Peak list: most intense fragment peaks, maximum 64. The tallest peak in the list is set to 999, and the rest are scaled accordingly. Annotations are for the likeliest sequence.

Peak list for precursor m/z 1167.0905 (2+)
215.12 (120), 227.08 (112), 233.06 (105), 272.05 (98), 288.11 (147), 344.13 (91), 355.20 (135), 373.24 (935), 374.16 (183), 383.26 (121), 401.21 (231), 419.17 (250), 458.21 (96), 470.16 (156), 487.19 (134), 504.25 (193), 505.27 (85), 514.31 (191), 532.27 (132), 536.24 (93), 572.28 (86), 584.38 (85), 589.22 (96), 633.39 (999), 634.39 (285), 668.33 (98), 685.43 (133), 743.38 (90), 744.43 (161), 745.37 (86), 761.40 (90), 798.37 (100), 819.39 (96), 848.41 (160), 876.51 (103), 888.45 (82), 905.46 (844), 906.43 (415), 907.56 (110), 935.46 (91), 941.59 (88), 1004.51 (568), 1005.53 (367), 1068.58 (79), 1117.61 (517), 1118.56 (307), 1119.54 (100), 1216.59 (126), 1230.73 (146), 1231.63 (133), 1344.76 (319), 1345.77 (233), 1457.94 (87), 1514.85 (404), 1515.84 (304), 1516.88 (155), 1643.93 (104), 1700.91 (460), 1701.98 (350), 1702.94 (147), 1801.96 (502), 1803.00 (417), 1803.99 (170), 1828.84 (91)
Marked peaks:
  373.24 y3
  536.24 y4
  633.39 y5
  761.40 y6
  848.41 y7
  905.46 y8
  1004.51 y9
  1117.61 y10
  1230.73 y11
  1344.76 y12
  1457.94 y13
  1514.85 y14
  1643.93 y15
  1700.91 y16
  1801.96 y17
  233.06 b2
  419.17 b4
  532.27 b5
  819.39 b8
  876.51 b9
  1216.59 b12
  355.20 y3-H2O
  743.38 y6-H2O
  744.43 y6-NH3
  888.45 y8-NH3
  215.12 b2-H2O
  344.13 b3-H2O
  401.21 b4-H2O
  514.31 b5-H2O
  504.25 a5
  374.16 y3 M+1
  634.39 y5 M+1
  745.37 y6-NH3 M+1
  906.43 y8 M+1
  1005.53 y9 M+1
  1118.56 y10 M+1
  1231.63 y11 M+1
  1345.77 y12 M+1
  1515.84 y14 M+1
  1701.98 y16 M+1
  1803.00 y17 M+1
Interpretation: MTEGITGEGLNIIVGSQPYPEK
How sure: 0.99
Modifications: none; Elemental formula: C102H165N25O35S; Calculated mass: 2332.1621 Da; Precursor error: +1.9 ppm; Backbone bonds with an ion: 17 of 21; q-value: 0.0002; Measured neutral mass: 2332.166 Da

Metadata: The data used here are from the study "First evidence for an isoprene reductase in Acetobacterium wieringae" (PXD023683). Sample details: organism: enrichment culture (Acetobacterium wieringae and Comamonas sp.); material: cells; medium: H2/bicarbonate minimal medium; treatment: no isoprene; time: 10 days. The digestion used trypsin. The mass spectrometer used was Orbitrap Fusion Lumos, with HCD as the fragmentation method. The fragment scans are low resolution (about ±0.5 m/z).